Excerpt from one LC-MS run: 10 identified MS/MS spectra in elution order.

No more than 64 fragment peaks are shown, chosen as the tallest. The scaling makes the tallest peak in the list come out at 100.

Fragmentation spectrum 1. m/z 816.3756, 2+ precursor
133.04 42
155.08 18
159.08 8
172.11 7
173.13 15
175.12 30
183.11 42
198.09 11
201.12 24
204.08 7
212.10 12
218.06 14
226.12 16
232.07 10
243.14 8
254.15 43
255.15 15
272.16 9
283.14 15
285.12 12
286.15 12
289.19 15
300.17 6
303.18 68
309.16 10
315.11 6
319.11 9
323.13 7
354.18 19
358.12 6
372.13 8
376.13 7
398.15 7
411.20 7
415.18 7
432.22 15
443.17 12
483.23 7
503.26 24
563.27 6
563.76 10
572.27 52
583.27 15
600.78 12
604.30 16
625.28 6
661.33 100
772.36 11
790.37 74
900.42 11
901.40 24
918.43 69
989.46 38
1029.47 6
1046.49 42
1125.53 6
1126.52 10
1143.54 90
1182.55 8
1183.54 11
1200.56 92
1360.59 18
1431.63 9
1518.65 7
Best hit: ISAC(cam)GPGAQEGTAEQR
P(correct): 99%
Modifications: carbamidomethylation on C4; Mass error: -0.2 ppm; Explained intensity: 89%; Precursor neutral mass: 1630.737 Da
Labelled peaks: 133.04 [immonium C(cam)], 155.08 [internal-GP], 159.08 [internal-SA], 173.13 [a(2)], 175.12 [y(1)], 183.11 [b(2)-H2O], 201.12 [b(2)], 204.08 [internal-AC(cam)-CO], 212.10 [internal-GPG], 218.06 [internal-C(cam)G], 226.12 [internal-PGA], 232.07 [internal-AC(cam)], 254.15 [b(3)-H2O], 272.16 [b(3)], 283.14 [internal-GPGA], 286.15 [y(2)-NH3], 303.18 [y(2)], 315.11 [internal-C(cam)GP], 319.11 [internal-SAC(cam)], 354.18 [internal-PGAQ], 372.13 [internal-C(cam)GPG], 376.13 [internal-SAC(cam)G], 432.22 [y(3)], 503.26 [y(4)], 563.27 [y(11)-H2O 2+], 563.76 [y(11)-NH3 2+], 572.27 [y(11) 2+], 600.78 [y(12) 2+], 604.30 [y(5)], 625.28 [b(7)-H2O], 661.33 [y(6)], 772.36 [y(7)-H2O], 790.37 [y(7)], 900.42 [y(8)-H2O], 901.40 [y(8)-NH3], 918.43 [y(8)], 989.46 [y(9)], 1029.47 [y(10)-NH3], 1046.49 [y(10)], 1125.53 [y(11)-H2O], 1126.52 [y(11)-NH3], 1143.54 [y(11)], 1182.55 [y(12)-H2O], 1183.54 [y(12)-NH3], 1200.56 [y(12)], 1360.59 [y(13)], 1431.63 [y(14)], 1518.65 [y(15)]

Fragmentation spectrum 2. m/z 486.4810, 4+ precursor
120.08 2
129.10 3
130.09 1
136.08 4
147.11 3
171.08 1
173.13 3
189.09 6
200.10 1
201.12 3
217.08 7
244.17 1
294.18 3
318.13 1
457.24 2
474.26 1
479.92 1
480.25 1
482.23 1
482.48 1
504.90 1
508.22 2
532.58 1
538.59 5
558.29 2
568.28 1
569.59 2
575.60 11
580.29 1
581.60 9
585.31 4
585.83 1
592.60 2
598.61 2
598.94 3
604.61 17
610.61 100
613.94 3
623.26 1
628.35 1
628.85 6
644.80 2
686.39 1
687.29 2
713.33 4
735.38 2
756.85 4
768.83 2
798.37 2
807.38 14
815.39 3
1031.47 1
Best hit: ISETSHEKSETEQYFK
P(correct): 99%
Modifications: none; Mass error: -0.4 ppm; Explained intensity: 73%; Precursor neutral mass: 1941.895 Da
Labelled peaks: 120.08 [immonium F], 129.10 [y(1)-H2O], 130.09 [y(1)-NH3], 136.08 [immonium Y], 147.11 [y(1)], 171.08 [internal-TS-H2O], 173.13 [a(2)], 189.09 [internal-TS], 201.12 [b(2)], 217.08 [internal-SE], 294.18 [y(2)], 318.13 [internal-SET], 457.24 [y(3)], 482.23 [precursor-NH3 4+], 482.48 [precursor-NH3 4+ 13C], 504.90 [y(12) 3+], 538.59 [y(13) 3+], 568.28 [y(4)-NH3], 580.29 [y(9) 2+], 581.60 [y(14) 3+], 610.61 [y(15) 3+], 644.80 [y(10) 2+], 713.33 [y(11) 2+], 756.85 [y(12) 2+], 798.37 [y(6)-NH3], 807.38 [y(13) 2+], 815.39 [y(6)], 1031.47 [y(8)]

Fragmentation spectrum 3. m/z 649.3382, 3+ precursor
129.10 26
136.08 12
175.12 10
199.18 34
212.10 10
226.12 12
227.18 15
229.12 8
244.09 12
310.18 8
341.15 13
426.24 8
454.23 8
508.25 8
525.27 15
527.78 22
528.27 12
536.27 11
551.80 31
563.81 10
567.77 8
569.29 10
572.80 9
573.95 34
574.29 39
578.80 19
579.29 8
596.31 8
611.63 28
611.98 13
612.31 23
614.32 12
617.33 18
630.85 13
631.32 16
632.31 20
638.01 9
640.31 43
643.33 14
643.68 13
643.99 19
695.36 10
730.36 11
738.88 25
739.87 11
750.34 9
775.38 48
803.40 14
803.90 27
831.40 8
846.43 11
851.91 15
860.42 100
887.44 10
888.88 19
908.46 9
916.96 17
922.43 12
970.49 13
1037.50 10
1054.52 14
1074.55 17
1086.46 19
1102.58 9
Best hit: LLNESEKRPFVEEAER
P(correct): 90%
Modifications: none; Mass error: +1.2 ppm; Explained intensity: 33%; Precursor neutral mass: 1944.993 Da
Labelled peaks: 175.12 [y(1)], 199.18 [a(2)], 227.18 [b(2)], 573.95 [y(14) 3+], 574.29 [y(14) 3+ 13C], 630.85 [y(10) 2+], 643.33 [precursor-H2O 3+], 695.36 [y(11) 2+], 730.36 [y(12)-NH3 2+], 738.88 [y(12) 2+], 803.40 [y(13) 2+], 851.91 [y(14)-NH3 2+], 860.42 [y(14) 2+], 908.46 [y(15)-NH3 2+], 916.96 [y(15) 2+]

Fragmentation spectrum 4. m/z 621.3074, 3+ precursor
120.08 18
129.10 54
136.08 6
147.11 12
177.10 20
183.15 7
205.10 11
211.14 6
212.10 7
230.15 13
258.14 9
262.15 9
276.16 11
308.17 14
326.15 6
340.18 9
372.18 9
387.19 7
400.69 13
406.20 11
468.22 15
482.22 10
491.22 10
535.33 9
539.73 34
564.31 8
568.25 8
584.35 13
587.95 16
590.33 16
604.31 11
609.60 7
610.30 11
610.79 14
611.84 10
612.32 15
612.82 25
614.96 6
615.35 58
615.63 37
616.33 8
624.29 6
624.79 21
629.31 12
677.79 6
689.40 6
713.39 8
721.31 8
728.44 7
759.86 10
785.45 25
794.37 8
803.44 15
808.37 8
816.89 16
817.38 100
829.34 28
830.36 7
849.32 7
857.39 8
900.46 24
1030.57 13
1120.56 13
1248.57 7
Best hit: TKDNFHGYNGIPIEEK
P(correct): 99%
Modifications: none; Mass error: -0.1 ppm; Explained intensity: 35%; Precursor neutral mass: 1860.900 Da
Labelled peaks: 120.08 [immonium F], 129.10 [y(1)-H2O], 136.08 [immonium Y], 147.11 [y(1)], 230.15 [b(2)], 258.14 [y(2)-H2O], 276.16 [y(2)], 308.17 [y(5) 2+], 340.18 [internal-PIE], 372.18 [b(6) 2+], 387.19 [y(3)-H2O], 400.69 [b(7) 2+], 482.22 [b(8) 2+], 615.35 [y(5)], 615.63 [precursor-NH3 3+], 624.29 [b(11) 2+], 785.45 [y(7)], 808.37 [y(14)-NH3 2+], 816.89 [y(14) 2+]

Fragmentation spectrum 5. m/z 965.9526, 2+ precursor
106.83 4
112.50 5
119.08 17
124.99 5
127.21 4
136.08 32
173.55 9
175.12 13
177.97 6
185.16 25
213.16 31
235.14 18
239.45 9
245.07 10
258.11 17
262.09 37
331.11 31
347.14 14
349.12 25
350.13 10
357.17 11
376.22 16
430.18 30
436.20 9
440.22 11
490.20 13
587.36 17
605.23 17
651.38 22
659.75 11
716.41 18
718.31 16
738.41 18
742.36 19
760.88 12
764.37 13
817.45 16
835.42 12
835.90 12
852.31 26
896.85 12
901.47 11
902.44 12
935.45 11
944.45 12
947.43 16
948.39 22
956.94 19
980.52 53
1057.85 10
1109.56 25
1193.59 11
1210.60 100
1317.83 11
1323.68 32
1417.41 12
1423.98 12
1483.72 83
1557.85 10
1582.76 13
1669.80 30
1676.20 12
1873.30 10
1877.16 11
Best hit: TC(cam)SVC(cam)ITEYTEGNKLR
P(correct): 99%
Modifications: carbamidomethylation on C2 and carbamidomethylation on C5; Mass error: -0.9 ppm; Explained intensity: 53%; Precursor neutral mass: 1929.891 Da
Labelled peaks: 136.08 [immonium Y], 175.12 [y(1)], 262.09 [b(2)], 331.11 [b(3)-H2O], 347.14 [internal-C(cam)SV], 349.12 [b(3)], 430.18 [b(4)-H2O], 587.36 [y(5)], 716.41 [y(6)], 742.36 [y(12) 2+], 817.45 [y(7)], 835.42 [y(14) 2+], 956.94 [precursor-H2O 2+], 980.52 [y(8)], 1109.56 [y(9)], 1193.59 [y(10)-NH3], 1210.60 [y(10)], 1323.68 [y(11)], 1483.72 [y(12)], 1582.76 [y(13)], 1669.80 [y(14)]

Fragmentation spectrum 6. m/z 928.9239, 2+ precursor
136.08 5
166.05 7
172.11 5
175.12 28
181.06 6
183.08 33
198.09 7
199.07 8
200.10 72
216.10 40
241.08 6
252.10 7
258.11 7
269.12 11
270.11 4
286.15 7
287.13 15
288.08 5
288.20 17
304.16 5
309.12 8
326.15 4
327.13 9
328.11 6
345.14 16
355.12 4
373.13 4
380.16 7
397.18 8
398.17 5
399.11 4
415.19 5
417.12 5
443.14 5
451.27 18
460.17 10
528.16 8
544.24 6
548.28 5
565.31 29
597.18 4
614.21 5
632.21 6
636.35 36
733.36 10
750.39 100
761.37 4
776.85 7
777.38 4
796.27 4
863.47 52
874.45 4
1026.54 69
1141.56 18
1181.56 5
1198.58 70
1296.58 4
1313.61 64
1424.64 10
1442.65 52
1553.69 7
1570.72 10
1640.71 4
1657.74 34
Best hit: AQSQEDGDYINANYIR
P(correct): 99%
Modifications: none; Mass error: -0.2 ppm; Explained intensity: 88%; Precursor neutral mass: 1855.833 Da
Labelled peaks: 136.08 [immonium Y], 172.11 [a(2)], 175.12 [y(1)], 183.08 [b(2)-NH3], 198.09 [internal-QS-H2O], 200.10 [b(2)], 216.10 [internal-QS], 258.11 [internal-QE], 269.12 [b(3)-H2O], 270.11 [b(3)-NH3], 287.13 [b(3)], 288.08 [internal-DGD], 288.20 [y(2)], 327.13 [internal-SQE-H2O], 345.14 [internal-SQE], 355.12 [internal-QED-H2O], 373.13 [internal-QED], 397.18 [b(4)-H2O], 398.17 [b(4)-NH3], 415.19 [b(4)], 417.12 [internal-EDGD], 451.27 [y(3)], 460.17 [internal-SQED], 544.24 [b(5)], 548.28 [y(4)-NH3], 565.31 [y(4)], 636.35 [y(5)], 733.36 [y(6)-NH3], 750.39 [y(6)], 776.85 [y(13)-H2O 2+], 863.47 [y(7)], 1026.54 [y(8)], 1141.56 [y(9)], 1181.56 [y(10)-NH3], 1198.58 [y(10)], 1296.58 [y(11)-NH3], 1313.61 [y(11)], 1424.64 [y(12)-H2O], 1442.65 [y(12)], 1553.69 [y(13)-NH3], 1570.72 [y(13)], 1640.71 [y(14)-NH3], 1657.74 [y(14)]

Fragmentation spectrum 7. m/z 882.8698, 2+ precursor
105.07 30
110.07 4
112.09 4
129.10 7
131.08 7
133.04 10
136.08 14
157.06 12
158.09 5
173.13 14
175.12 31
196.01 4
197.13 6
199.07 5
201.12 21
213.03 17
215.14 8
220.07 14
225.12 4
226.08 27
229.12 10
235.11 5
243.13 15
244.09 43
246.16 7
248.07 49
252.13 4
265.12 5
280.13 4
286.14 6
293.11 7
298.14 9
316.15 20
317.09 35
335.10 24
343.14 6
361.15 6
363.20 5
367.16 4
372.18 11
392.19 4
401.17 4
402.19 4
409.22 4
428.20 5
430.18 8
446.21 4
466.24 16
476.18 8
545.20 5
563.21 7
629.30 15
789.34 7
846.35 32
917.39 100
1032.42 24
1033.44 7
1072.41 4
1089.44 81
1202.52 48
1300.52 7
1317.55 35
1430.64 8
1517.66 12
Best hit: SC(cam)SLDLGDAGC(cam)YGYAR
P(correct): 99%
Modifications: carbamidomethylation on C2 and carbamidomethylation on C11; Mass error: +0.4 ppm; Explained intensity: 79%; Precursor neutral mass: 1763.725 Da
Labelled peaks: 112.09 [immonium R-NH3], 133.04 [immonium C(cam)], 136.08 [immonium Y], 158.09 [y(1)-NH3], 173.13 [internal-SL-CO], 175.12 [y(1)], 201.12 [internal-SL], 220.07 [a(2)], 229.12 [internal-LD], 235.11 [internal-YA], 244.09 [internal-GDA], 246.16 [y(2)], 248.07 [b(2)], 286.14 [internal-DLG], 298.14 [internal-SLD-H2O], 316.15 [internal-SLD], 317.09 [b(3)-H2O], 335.10 [b(3)], 343.14 [internal-C(cam)SL-H2O], 361.15 [internal-C(cam)SL], 392.19 [y(3)-NH3], 401.17 [internal-DLGD], 409.22 [y(3)], 430.18 [b(4)-H2O], 466.24 [y(4)], 476.18 [internal-C(cam)SLD], 545.20 [b(5)-H2O], 563.21 [b(5)], 629.30 [y(5)], 789.34 [y(6)], 846.35 [y(7)], 917.39 [y(8)], 1032.42 [y(9)], 1072.41 [y(10)-NH3], 1089.44 [y(10)], 1202.52 [y(11)], 1300.52 [y(12)-NH3], 1317.55 [y(12)], 1430.64 [y(13)], 1517.66 [y(14)]

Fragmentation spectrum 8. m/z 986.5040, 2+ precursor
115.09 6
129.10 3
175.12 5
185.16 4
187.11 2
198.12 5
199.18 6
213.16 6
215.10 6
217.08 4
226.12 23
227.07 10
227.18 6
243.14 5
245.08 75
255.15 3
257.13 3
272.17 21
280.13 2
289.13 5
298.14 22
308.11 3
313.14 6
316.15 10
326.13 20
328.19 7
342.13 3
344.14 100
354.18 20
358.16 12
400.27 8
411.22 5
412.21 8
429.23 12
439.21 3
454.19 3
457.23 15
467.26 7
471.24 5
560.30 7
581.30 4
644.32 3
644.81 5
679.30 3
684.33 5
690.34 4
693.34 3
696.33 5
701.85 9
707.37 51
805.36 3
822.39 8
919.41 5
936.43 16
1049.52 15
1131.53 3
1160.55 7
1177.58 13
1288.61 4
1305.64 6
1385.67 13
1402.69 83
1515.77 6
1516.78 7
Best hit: EDVLLPQQLNDFC(cam)KPR
P(correct): 99%
Modifications: carbamidomethylation on C13; Mass error: +2.6 ppm; Explained intensity: 87%; Precursor neutral mass: 1970.993 Da
Labelled peaks: 175.12 [y(1)], 185.16 [internal-VL-CO], 187.11 [internal-DV-CO], 198.12 [internal-PQ-CO], 199.18 [internal-LL-CO], 213.16 [internal-VL], 215.10 [internal-DV], 217.08 [a(2)], 226.12 [internal-PQ], 227.07 [b(2)-H2O], 227.18 [internal-LL], 245.08 [b(2)], 255.15 [y(2)-NH3], 257.13 [internal-QQ], 272.17 [y(2)], 289.13 [internal-C(cam)K], 308.11 [internal-FC(cam)], 316.15 [a(3)], 326.13 [b(3)-H2O], 328.19 [internal-DVL], 344.14 [b(3)], 354.18 [internal-PQQ], 400.27 [y(3)], 429.23 [a(4)], 457.23 [b(4)], 467.26 [internal-LPQQ], 560.30 [y(4)], 644.32 [y(10)-H2O 2+], 644.81 [y(10)-NH3 2+], 690.34 [y(5)-NH3], 693.34 [y(11)-NH3 2+], 696.33 [internal-PQQLND], 701.85 [y(11) 2+], 707.37 [y(5)], 805.36 [y(6)-NH3], 822.39 [y(6)], 919.41 [y(7)-NH3], 936.43 [y(7)], 1049.52 [y(8)], 1160.55 [y(9)-NH3], 1177.58 [y(9)], 1288.61 [y(10)-NH3], 1305.64 [y(10)], 1385.67 [y(11)-NH3], 1402.69 [y(11)], 1515.77 [y(12)], 1516.78 [y(12) 13C]

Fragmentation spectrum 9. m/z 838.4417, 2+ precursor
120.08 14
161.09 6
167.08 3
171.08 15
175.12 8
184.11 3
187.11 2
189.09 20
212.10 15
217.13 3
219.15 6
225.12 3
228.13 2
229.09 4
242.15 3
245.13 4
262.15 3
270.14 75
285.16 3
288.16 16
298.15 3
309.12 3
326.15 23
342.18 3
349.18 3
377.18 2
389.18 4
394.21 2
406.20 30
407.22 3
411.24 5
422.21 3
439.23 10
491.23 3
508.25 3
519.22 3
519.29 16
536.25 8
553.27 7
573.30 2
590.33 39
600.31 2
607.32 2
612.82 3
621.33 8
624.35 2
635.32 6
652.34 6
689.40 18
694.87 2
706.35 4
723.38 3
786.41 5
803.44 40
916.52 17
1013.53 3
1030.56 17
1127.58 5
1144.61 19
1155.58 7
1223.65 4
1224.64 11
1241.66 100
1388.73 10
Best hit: TSVFPNNLNVAIGSSR
P(correct): 99%
Modifications: none; Mass error: -0.1 ppm; Explained intensity: 88%; Precursor neutral mass: 1674.869 Da
Labelled peaks: 120.08 [immonium F], 161.09 [a(2)], 171.08 [b(2)-H2O], 175.12 [y(1)], 184.11 [internal-PN-CO], 187.11 [internal-SV], 189.09 [b(2)], 212.10 [internal-PN], 228.13 [internal-NL], 229.09 [internal-NN], 242.15 [internal-AIG], 245.13 [y(2)-NH3], 262.15 [y(2)], 270.14 [b(3)-H2O], 285.16 [internal-NVA], 288.16 [b(3)], 326.15 [internal-PNN], 342.18 [internal-NNL], 349.18 [y(3)], 389.18 [y(4)-NH3], 406.20 [y(4)], 439.23 [internal-PNNL], 519.29 [y(5)], 553.27 [internal-PNNLN], 573.30 [y(6)-NH3], 590.33 [y(6)], 612.82 [y(12)-NH3 2+], 621.33 [y(12) 2+], 652.34 [internal-PNNLNV], 689.40 [y(7)], 694.87 [y(13) 2+], 786.41 [y(8)-NH3], 803.44 [y(8)], 916.52 [y(9)], 1013.53 [y(10)-NH3], 1030.56 [y(10)], 1127.58 [y(11)-NH3], 1144.61 [y(11)], 1223.65 [y(12)-H2O], 1224.64 [y(12)-NH3], 1241.66 [y(12)], 1388.73 [y(13)]

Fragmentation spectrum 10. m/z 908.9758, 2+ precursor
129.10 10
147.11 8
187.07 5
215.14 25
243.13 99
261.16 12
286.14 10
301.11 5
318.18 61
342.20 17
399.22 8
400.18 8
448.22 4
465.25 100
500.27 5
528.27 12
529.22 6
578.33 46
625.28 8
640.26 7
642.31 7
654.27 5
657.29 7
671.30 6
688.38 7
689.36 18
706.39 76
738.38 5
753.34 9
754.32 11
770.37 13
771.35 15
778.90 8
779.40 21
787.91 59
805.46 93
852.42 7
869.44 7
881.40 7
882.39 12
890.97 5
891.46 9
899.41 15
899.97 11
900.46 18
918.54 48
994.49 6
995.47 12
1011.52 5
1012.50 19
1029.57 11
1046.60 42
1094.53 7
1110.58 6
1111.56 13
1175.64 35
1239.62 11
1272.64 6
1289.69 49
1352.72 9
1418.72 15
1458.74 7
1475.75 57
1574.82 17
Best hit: LEVGENEQIVQIFGNK
P(correct): 99%
Modifications: none; Mass error: +0.2 ppm; Explained intensity: 92%; Precursor neutral mass: 1815.937 Da
Labelled peaks: 129.10 [y(1)-H2O], 147.11 [y(1)], 187.07 [internal-GE], 215.14 [a(2)], 243.13 [b(2)], 261.16 [y(2)], 286.14 [internal-EVG], 301.11 [internal-GEN], 318.18 [y(3)], 342.20 [b(3)], 399.22 [b(4)], 400.18 [internal-VGEN], 448.22 [y(4)-NH3], 465.25 [y(4)], 500.27 [a(5)], 528.27 [b(5)], 578.33 [y(5)], 625.28 [b(6)-NH3], 642.31 [b(6)], 689.36 [y(6)-NH3], 706.39 [y(6)], 738.38 [y(13) 2+], 753.34 [b(7)-H2O], 754.32 [b(7)-NH3], 771.35 [b(7)], 778.90 [y(14)-H2O 2+], 779.40 [y(14)-NH3 2+], 787.91 [y(14) 2+], 805.46 [y(7)], 881.40 [b(8)-H2O], 882.39 [b(8)-NH3], 899.41 [b(8)], 899.97 [precursor-H2O 2+], 900.46 [precursor-NH3 2+], 918.54 [y(8)], 994.49 [b(9)-H2O], 995.47 [b(9)-NH3], 1012.50 [b(9)], 1029.57 [y(9)-NH3], 1046.60 [y(9)], 1094.53 [b(10)-NH3], 1111.56 [b(10)], 1175.64 [y(10)], 1239.62 [b(11)], 1289.69 [y(11)], 1352.72 [b(12)], 1418.72 [y(12)], 1475.75 [y(13)], 1574.82 [y(14)]

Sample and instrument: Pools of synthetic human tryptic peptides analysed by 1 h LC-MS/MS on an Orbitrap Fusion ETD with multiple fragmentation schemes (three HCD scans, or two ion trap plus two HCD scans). Fragment ions were generated by HCD. These are synthetic peptides, not a digest.